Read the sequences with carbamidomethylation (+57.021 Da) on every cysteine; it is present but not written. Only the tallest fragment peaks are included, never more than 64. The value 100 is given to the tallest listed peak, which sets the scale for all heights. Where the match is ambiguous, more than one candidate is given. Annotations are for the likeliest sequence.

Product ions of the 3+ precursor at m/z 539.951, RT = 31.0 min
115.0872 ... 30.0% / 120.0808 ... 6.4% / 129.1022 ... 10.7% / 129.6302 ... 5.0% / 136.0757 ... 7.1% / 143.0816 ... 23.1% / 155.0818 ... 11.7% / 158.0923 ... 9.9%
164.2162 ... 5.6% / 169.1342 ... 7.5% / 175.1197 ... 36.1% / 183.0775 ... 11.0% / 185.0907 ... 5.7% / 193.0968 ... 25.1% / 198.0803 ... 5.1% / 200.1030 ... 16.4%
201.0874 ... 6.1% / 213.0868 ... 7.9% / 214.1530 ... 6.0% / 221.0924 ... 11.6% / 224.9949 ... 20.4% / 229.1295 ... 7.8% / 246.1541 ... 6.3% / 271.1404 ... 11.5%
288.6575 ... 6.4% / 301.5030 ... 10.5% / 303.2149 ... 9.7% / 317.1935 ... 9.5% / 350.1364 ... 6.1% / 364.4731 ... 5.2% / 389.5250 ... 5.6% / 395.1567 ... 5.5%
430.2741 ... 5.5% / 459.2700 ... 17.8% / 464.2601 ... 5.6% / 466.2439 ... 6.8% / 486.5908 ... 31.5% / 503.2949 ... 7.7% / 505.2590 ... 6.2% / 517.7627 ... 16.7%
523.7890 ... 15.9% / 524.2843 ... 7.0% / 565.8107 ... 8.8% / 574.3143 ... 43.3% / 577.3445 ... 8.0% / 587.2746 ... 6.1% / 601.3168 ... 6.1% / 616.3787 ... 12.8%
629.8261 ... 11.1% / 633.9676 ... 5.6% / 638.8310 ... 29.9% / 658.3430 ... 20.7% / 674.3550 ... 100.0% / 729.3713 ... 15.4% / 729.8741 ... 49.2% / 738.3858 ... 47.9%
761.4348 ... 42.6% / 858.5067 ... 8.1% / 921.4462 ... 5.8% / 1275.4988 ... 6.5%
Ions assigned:
175.1197  y1
246.1541  y2
317.1935  y3
430.2741  y4
577.3445  y5
761.4348  y7
459.2700  y8++
523.7890  y9++
574.3143  y10++
638.8310  y11++
674.3550  y12++
738.3858  y13++
143.0816  b2
271.1404  b3
158.0923  y1-NH3
229.1295  y2-NH3
565.8107  y10-NH3++
629.8261  y11-H2O++
729.3713  y13-H2O++
729.8741  y13-NH3++
115.0872  a2
183.0775  int. AE-H2O
185.0907  int. PS
200.1030  int. AQ
201.0874  int. AE
120.0808  imm. F
Candidate sequences:
* AAQAETERPSFIAAR, 99%
Molecular formula: C69H112N22O23
Calculated monoisotopic mass: 1616.8271 Da
Intensity explained: 64%
Backbone bonds with an ion: 12 of 14
Source protein: Transketolase (tkt, A0ABY6I696)
Taxon: Streptomyces peucetius

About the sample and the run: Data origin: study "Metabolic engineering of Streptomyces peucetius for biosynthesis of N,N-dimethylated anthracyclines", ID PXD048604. Sample species: Streptomyces peucetius subsp. caesius. The peptides come from proteins digested with trypsin. Note that the data were acquired on Q Exactive HF with HCD fragmentation.